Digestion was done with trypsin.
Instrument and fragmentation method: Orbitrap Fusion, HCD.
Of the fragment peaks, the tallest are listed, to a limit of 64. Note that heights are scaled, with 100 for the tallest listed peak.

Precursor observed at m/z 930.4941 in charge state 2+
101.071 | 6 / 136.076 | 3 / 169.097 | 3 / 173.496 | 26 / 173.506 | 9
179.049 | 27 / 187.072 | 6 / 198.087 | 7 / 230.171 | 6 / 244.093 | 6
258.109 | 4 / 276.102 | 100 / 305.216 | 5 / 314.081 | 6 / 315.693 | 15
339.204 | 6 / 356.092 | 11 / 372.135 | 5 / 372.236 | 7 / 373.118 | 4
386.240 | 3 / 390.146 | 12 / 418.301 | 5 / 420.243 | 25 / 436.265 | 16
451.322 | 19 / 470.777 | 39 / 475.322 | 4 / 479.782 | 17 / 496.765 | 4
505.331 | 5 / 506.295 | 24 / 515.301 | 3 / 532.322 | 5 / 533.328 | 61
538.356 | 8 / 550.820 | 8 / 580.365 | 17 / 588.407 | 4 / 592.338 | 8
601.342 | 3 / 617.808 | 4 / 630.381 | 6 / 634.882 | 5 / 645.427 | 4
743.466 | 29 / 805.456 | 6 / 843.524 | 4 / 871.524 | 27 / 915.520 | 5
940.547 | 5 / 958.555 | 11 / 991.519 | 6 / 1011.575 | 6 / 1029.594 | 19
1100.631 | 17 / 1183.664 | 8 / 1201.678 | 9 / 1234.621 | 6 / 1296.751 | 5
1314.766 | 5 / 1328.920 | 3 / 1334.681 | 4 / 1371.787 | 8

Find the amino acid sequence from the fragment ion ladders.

The precursor sits at m/z 930.4941 with charge 2+, so the neutral mass is 1858.974 Da.

y ladder from the C-terminus, baseline water + proton = 19.018:
y1 179.049: +160.031 = C(+57.02)
y2 276.102: +97.053 = P
y3 390.146: +114.044 = N
Going from the last y ion to the whole peptide (MH+): 1469.83 = a stretch that the mass alone does not identify

From a start of one proton (1.007), the b ions read from the N-terminal end:
b1 420.243: +419.236 = D with the terminal +304.21
b2 533.328: +113.085 = L/I
b3 630.381: +97.053 = P
b4 743.466: +113.085 = L/I
b5 871.524: +128.058 = Q
b6 958.555: +87.031 = S
b7 1029.594: +71.039 = A
b8 1100.631: +71.037 = A
b9 1201.678: +101.047 = T
b10 1314.766: +113.088 = L/I
b11 1371.787: +57.021 = G

Given the precursor mass, the b ion at 1371.787 and the y ion at 390.146 break bonds that are 99.06 apart: V

The peptide (+304.21)-DIPLQSAATLGVNPC(+57.02) is the match, with a theoretical mass of 1858.978 Da. These steps cannot tell L from I.

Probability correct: 99%
Annotation:
Imm-Q: 101.071
y(1): 179.049
y(2): 276.102
tag ion: 305.216
int. PLQ: 339.204
y(3)-H2O: 372.135
y(3)-NH3: 373.118
y(3): 390.146
b(1): 420.243
a(2): 505.331
b(2): 533.328
b(3): 630.381
b(4): 743.466
a(5): 843.524
b(5): 871.524
b(6)-H2O: 940.547
b(6): 958.555
b(7)-H2O: 1011.575
b(7): 1029.594
b(8): 1100.631
b(9)-H2O: 1183.664
b(9): 1201.678
b(10)-H2O: 1296.751
b(10): 1314.766
b(11): 1371.787